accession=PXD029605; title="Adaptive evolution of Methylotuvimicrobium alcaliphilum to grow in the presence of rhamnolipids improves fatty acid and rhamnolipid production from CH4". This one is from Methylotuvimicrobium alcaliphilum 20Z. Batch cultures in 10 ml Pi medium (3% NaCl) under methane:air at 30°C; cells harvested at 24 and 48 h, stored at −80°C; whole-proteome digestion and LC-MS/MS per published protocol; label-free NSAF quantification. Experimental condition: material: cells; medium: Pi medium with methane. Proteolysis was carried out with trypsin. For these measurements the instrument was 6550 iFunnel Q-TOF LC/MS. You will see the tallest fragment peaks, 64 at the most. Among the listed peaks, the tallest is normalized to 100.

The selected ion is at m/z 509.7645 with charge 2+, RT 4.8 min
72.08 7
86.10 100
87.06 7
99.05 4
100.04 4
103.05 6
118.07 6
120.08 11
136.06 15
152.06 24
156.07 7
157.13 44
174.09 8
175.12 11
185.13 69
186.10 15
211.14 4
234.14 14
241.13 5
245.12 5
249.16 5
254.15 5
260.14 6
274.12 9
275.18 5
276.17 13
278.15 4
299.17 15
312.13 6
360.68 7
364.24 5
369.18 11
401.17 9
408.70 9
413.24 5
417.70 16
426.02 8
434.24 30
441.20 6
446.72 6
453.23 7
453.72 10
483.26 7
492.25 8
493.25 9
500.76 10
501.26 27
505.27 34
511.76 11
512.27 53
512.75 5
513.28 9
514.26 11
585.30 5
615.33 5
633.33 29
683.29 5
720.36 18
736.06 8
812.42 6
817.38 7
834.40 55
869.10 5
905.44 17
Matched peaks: 175.12 y1 +R | 276.17 y2 +T | 434.24 y4 +GT | 505.27 y5 +A | 633.33 y6 +Q | 720.36 y7 +S | 360.68 y7^2 | 834.40 y8 +N | 417.70 y8^2 | 905.44 y9 +A | 453.23 y9^2 | 185.13 b2 +IA | 299.17 b3 +N | 514.26 b5 +SQ | 585.30 b6 +A | 615.33 y6-18 | 817.38 y8-17 | 408.70 y8-18^2 | 369.18 b4-17 | 157.13 a2 | 500.76 parent-18^2 | 501.26 parent-17^2 | 401.17 int(ANSQ) | 86.10 immonium L/I | 87.06 immonium N
Match: IANSQAGTTR [very high]
Mods: none; Molecular formula: C40H71N15O16; Mass error: -5.8 ppm; Matched intensity: 62%; Cleavages seen: 8 of 9; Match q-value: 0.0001; Protein's organism: Methylotuvimicrobium alcaliphilum; Residues the ladder does not order: G7-T8